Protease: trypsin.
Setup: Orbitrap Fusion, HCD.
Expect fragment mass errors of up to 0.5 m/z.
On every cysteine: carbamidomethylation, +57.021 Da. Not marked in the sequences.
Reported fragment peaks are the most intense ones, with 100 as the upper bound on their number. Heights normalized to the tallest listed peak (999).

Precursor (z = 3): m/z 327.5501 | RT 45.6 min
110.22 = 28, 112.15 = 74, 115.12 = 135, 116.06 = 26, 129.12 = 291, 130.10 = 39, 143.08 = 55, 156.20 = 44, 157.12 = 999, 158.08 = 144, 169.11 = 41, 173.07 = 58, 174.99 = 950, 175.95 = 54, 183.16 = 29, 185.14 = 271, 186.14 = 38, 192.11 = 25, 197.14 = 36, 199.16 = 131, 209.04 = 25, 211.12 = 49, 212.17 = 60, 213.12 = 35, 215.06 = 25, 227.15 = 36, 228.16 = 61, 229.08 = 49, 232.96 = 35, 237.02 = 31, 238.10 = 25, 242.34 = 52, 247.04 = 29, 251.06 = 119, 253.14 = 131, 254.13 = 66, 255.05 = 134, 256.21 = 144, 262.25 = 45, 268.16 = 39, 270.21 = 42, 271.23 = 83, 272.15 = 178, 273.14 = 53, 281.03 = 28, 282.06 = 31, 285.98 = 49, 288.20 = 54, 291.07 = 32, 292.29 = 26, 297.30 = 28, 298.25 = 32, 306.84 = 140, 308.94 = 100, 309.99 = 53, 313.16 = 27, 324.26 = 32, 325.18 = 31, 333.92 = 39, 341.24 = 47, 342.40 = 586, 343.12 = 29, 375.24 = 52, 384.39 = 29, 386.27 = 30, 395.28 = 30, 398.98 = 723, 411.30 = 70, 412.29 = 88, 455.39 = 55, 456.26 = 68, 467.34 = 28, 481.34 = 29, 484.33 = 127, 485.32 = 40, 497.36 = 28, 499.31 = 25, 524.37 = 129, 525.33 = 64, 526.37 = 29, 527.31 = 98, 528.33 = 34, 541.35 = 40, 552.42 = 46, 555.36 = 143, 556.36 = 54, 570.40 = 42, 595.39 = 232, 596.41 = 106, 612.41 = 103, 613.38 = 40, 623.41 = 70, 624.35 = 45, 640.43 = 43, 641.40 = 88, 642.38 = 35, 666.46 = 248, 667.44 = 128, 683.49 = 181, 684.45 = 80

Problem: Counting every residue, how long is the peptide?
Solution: Length: 9 residues.

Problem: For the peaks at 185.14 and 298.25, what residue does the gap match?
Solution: Subtraction gives 113.11, which matches the residue mass of leucine or isoleucine (L/I) (113.08).

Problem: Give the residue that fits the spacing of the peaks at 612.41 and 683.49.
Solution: The step is 71.08; alanine (A) has residue mass 71.04 and matches it.

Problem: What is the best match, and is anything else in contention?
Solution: ALIAALRPR (99%)

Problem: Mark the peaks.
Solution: 157.12 -> a2 or y1-H2O | 174.99 -> y1 | 398.98 -> y7++ | 342.40 -> y6++ | 185.14 -> b2 | 666.46 -> y6-NH3 | 595.39 -> y5-NH3 | 683.49 -> y6 | 272.15 -> y2 | 306.84 -> y5++ | 524.37 -> y4-NH3 | 667.44 -> y6-NH3 M+1 | 596.41 -> y5-NH3 M+1 | 612.41 -> y5 | 271.23 -> y4++ | 684.45 -> y6 M+1 | 270.21 -> a3 | 541.35 -> y4 | 613.38 -> y5 M+1 | 298.25 -> b3

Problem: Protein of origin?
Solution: Cysteine hydrolase (N4G62_17430, A0ABU5LV52, Sphingomonas sanguinis), residues 83 to 91.

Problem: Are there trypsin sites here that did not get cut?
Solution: Zero.

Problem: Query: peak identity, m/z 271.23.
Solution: You are looking at y4++ at m/z 271.23, which corresponds to the last 4 residues (LRPR), charge 2+.

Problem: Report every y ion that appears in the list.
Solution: y1, y2, y4, y5, y6 and y7.